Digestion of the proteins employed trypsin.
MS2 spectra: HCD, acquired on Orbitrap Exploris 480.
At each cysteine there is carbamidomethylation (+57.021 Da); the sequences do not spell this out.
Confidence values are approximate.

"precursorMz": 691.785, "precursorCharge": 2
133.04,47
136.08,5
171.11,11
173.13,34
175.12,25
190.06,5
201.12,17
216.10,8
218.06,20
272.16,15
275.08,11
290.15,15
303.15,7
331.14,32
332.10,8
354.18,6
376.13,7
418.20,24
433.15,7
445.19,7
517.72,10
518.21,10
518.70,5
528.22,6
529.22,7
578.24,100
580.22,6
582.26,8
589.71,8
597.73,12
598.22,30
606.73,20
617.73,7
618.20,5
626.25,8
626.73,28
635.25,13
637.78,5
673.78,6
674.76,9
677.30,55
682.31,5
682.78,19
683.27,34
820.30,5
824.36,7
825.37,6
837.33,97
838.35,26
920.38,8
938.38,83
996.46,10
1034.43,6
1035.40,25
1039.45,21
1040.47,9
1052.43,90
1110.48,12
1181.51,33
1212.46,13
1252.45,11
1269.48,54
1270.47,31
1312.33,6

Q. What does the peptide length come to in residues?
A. Its length is 11 residues.

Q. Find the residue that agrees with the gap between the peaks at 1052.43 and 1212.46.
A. The peaks are 160.03 apart, matching cysteine (C) with carbamidomethylation with residue mass 160.03.

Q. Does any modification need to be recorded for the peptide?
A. Nope.

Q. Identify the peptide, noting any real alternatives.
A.
#1 IGCNTCVCQDR | very high

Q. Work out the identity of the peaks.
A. 175.12 -> y1, 290.15 -> y2, 418.20 -> y3, 578.24 -> y4, 677.30 -> y5, 837.33 -> y6, 938.38 -> y7, 1052.43 -> y8, 1212.46 -> y9, 606.73 -> y9^2, 1269.48 -> y10, 635.25 -> y10^2, 171.11 -> b2, 331.14 -> b3, 445.19 -> b4, 820.30 -> y6-NH3, 920.38 -> y7-H2O, 1035.40 -> y8-NH3, 517.72 -> y8-H2O^2, 518.21 -> y8-NH3^2, 597.73 -> y9-H2O^2, 598.22 -> y9-NH3^2, 1252.45 -> y10-NH3, 626.25 -> y10-H2O^2, 626.73 -> y10-NH3^2, 528.22 -> b5-H2O, 303.15 -> a3, 682.78 -> precursor-H2O^2, 683.27 -> precursor-NH3^2, 190.06 -> int(GC-CO), 216.10 -> int(NT), 218.06 -> int(GC), 275.08 -> int(CN), 332.10 -> int(GCN), 376.13 -> int(CNT), 433.15 -> int(GCNT), 133.04 -> imm C(cam)

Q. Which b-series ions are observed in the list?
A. b2, b3 and b4.

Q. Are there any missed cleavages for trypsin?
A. Zero missed sites.

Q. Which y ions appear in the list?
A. y1, y2, y3, y4, y5, y6, y7, y8, y9 and y10.

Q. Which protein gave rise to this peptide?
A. von Willebrand factor (VWF, P04275), residues 844 to 854.